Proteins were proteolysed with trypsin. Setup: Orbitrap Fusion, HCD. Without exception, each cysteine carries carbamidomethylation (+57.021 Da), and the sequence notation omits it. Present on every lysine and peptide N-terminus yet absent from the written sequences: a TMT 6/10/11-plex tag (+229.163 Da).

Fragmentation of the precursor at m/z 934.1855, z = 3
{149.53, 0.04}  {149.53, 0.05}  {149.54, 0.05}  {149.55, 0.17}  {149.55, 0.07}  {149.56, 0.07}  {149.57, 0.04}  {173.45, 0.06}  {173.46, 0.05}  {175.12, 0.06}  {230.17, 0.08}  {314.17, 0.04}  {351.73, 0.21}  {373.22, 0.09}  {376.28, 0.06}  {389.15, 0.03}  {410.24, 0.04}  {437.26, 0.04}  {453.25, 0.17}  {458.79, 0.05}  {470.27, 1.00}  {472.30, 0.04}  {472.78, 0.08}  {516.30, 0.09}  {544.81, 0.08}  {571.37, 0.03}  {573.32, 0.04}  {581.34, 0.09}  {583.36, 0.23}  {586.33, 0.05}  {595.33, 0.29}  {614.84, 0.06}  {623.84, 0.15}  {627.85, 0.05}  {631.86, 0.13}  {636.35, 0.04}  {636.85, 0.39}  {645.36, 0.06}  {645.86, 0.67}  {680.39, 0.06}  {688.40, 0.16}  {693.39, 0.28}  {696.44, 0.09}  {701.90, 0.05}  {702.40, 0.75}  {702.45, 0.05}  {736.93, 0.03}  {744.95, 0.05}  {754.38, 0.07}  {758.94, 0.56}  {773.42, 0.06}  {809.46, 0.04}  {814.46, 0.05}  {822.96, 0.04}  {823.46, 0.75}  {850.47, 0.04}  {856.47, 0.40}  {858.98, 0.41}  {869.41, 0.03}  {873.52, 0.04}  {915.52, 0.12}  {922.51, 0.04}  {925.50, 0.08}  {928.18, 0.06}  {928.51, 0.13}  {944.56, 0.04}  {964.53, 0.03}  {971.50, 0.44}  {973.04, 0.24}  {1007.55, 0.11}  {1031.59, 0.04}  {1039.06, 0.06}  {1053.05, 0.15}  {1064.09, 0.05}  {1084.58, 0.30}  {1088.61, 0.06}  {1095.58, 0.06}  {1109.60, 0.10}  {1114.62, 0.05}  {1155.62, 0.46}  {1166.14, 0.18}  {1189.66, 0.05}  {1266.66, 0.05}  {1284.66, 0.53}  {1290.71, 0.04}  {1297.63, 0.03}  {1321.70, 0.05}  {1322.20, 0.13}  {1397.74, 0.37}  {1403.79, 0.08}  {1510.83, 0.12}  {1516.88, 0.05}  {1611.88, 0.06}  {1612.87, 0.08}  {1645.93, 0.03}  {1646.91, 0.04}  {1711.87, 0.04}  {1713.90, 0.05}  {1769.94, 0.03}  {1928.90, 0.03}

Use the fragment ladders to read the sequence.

The 3+ precursor at m/z 934.1855 corresponds to a neutral mass of 2799.535 Da.

Series: y; read from: C-terminus; start: water plus a proton (19.018):
y1 175.12: +156.10 = R
y3 373.22: +198.10 = maybe P + T; order not shown
y4 470.27: +97.05 = P
y5 583.36: +113.09 = L/I
y6 696.44: +113.08 = L/I
y7 856.47: +160.03 = C(+57.02)
y8 971.50: +115.03 = D
y9 1084.58: +113.08 = L/I
y10 1155.62: +71.04 = A
y11 1284.66: +129.04 = E
y12 1397.74: +113.08 = L/I
y13 1510.83: +113.09 = L/I
y14 1611.88: +101.05 = T
y16 1769.94: +158.06 = maybe A + S, or G + T; order not shown
Spacing between the final y ion and MH+: 1030.60 = an unread stretch

Start at 1.007 (a proton) and follow the b series from the N-terminus:
b2 702.45: +701.44 = maybe D + K(+229.16), after taking off the terminal +229.16; order not shown
b4 873.52: +171.07 = maybe G + N; order not shown
b5 944.56: +71.04 = A
b6 1031.59: +87.03 = S
b7 1088.61: +57.02 = G
b8 1189.66: +101.05 = T
b9 1290.71: +101.05 = T
b10 1403.79: +113.08 = L/I
b11 1516.88: +113.09 = L/I
b12 1645.93: +129.05 = E

These steps get as far as [701.44 Da][171.07 Da]ASGTTLLEALDCLLP[198.10 Da]R, leaving the gaps open. L is written for L/I.

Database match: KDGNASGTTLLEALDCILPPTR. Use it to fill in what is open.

[+229.1629]-K[+229.1629]D accounts for the 701.44 gap (calc. 701.448).
GN accounts for the 171.07 gap (calc. 171.064).
PT accounts for the 198.10 gap (calc. 198.100).
Total: 2799.521 Da calculated, 2799.535 Da from the precursor.

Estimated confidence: almost certain
What each peak is: 175.12 (y1), 230.17 (intact tag), 314.17 (int LEA), 351.73 (b2(2+)), 373.22 (y3), 389.15 (int LDC), 437.26 (b4(2+)), 453.25 (y4-NH3), 470.27 (y4), 472.78 (b5(2+)), 516.30 (b6(2+)), 544.81 (b7(2+)), 583.36 (y5), 586.33 (b8-H2O(2+)), 595.33 (b8(2+)), 636.85 (b9-H2O(2+)), 645.86 (b9(2+)), 693.39 (b10-H2O(2+)), 696.44 (y6), 702.40 (b10(2+)), 702.45 (b2), 758.94 (b11(2+)), 814.46 (b12-H2O(2+)), 823.46 (b12(2+)), 850.47 (b13-NH3(2+)), 856.47 (y7), 858.98 (b13(2+)), 873.52 (b4), 915.52 (b14(2+)), 928.18 (p-H2O(3+)), 928.51 (p-NH3(3+)), 944.56 (b5), 964.53 (b15-NH3(2+)), 971.50 (y8), 973.04 (b15(2+)), 1031.59 (b6), 1053.05 (b16(2+)), 1084.58 (y9), 1088.61 (b7), 1109.60 (b17(2+)), 1155.62 (y10), 1166.14 (b18(2+)), 1189.66 (b8), 1266.66 (y11-H2O), 1284.66 (y11), 1290.71 (b9), 1397.74 (y12), 1403.79 (b10), 1510.83 (y13), 1516.88 (b11), 1611.88 (y14), 1612.87 (y14 iso1), 1645.93 (b12), 1769.94 (y16)